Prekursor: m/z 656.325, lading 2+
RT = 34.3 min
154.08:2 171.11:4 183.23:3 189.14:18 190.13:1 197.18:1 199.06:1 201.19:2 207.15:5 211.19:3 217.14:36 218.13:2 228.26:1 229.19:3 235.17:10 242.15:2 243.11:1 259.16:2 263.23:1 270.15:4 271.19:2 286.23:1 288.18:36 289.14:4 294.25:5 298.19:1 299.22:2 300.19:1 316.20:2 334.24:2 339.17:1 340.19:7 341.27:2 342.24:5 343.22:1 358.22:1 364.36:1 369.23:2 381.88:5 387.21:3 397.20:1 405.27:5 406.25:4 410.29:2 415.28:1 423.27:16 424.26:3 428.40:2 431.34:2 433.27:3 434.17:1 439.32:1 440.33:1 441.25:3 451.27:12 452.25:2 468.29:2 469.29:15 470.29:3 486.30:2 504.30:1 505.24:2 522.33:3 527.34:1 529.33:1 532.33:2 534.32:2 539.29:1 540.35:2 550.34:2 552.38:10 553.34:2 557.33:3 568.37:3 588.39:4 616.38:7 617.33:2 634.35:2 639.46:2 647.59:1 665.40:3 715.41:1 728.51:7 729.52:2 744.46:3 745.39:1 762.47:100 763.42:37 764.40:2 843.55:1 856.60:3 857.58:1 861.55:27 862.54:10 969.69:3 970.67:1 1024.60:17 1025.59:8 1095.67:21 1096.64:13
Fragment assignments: y2 +FK (294.25), y3 +E (423.27), y4 +E (552.38), y5 +I (665.40), y6 +P (762.47), y6^2 (381.88), y7 +V (861.55), y8 +Y (1024.60), y9 +A (1095.67), b2 +SE (217.14), b3 +A (288.18), b4 +Y (451.27), b5 +V (550.34), y3-18 (405.27), y4-18 (534.32), y6-18 (744.46), b3-18 (270.15), b4-18 (433.27), a2 (189.14), a5 (522.33), y3 iso1 (424.26), b4-18 iso1 (434.17), b4 iso1 (452.25), y4 iso1 (553.34), y6-18 iso1 (745.39), y6 iso1 (763.42), y7 iso1 (862.54), y8 iso1 (1025.59), y9 iso1 (1096.64)
Proposed sequence: SEAYVPIEEFK (0.99)
PTMs: none; Calculated monoisotopic mass: 1310.6394 Da; Explained intensity: 69%; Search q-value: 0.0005; Neutral mass: 1310.635 Da

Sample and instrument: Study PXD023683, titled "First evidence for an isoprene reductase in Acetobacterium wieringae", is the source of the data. Experimental condition: organism: enrichment culture (Acetobacterium wieringae and Comamonas sp.); material: cells; medium: H2/bicarbonate minimal medium; treatment: no isoprene; time: 10 days. Protease for the digest: trypsin. Mass spectrometer: Orbitrap Fusion Lumos. Fragmentation method: HCD. Fragment m/z values are accurate only to about 0.5.